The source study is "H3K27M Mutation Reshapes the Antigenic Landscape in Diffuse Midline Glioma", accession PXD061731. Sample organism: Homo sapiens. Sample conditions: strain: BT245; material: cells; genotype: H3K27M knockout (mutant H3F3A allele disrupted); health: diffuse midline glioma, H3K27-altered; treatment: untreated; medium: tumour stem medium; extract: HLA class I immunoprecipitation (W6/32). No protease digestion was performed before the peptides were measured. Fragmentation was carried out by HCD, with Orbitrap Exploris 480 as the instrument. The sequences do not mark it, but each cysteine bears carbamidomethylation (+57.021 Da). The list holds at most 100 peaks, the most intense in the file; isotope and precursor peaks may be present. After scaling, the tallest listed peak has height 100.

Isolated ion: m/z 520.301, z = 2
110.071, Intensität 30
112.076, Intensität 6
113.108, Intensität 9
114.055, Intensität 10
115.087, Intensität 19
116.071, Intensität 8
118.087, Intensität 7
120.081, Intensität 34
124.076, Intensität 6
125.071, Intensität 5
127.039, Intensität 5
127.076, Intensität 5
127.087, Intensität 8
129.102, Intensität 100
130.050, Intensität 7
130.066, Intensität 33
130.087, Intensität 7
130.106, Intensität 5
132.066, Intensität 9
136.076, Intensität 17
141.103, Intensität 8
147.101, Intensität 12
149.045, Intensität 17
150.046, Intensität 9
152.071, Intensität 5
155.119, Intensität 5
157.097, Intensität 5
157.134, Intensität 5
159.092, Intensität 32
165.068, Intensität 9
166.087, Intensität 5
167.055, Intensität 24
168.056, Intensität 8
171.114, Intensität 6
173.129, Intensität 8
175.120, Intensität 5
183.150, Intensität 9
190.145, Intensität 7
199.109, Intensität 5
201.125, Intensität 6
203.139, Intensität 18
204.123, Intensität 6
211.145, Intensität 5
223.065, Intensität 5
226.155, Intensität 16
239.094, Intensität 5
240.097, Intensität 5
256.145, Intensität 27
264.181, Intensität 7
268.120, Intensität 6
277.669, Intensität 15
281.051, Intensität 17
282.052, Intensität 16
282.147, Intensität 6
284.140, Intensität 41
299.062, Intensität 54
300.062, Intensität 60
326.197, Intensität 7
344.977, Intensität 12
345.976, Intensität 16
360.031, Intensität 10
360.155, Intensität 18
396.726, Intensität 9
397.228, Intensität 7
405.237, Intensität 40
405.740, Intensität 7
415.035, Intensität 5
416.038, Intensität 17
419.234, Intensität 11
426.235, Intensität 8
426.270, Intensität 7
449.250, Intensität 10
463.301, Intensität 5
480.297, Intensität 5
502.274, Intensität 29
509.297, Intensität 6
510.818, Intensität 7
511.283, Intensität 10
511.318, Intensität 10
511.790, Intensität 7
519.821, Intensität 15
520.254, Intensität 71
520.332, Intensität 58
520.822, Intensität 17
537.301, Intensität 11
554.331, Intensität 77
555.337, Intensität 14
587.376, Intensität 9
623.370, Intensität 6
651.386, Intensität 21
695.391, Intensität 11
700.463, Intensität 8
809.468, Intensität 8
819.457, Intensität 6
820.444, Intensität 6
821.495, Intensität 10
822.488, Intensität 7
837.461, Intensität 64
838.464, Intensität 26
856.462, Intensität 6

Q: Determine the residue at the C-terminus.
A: It is alanine (A).

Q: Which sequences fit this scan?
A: KPTVQPWIA
P(correct): 95%

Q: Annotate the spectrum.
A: y2+ 203.139 | b2+ 226.155 | b4+ 426.270 | b5+ 554.331 | b5++ 277.669 | b6+ 651.386 | b6++ 326.197 | b7+ 837.461 | b7++ 419.234 | b5-NH3+ 537.301 | b7-H2O+ 819.457 | b7-NH3+ 820.444 | a7+ 809.468 | internal-PTVQ 426.235 | Imm-W 159.092 | b5+ iso1 555.337 | b7+ iso1 838.464

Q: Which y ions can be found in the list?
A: y2.

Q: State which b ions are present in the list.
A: b2, b4, b5, b6 and b7.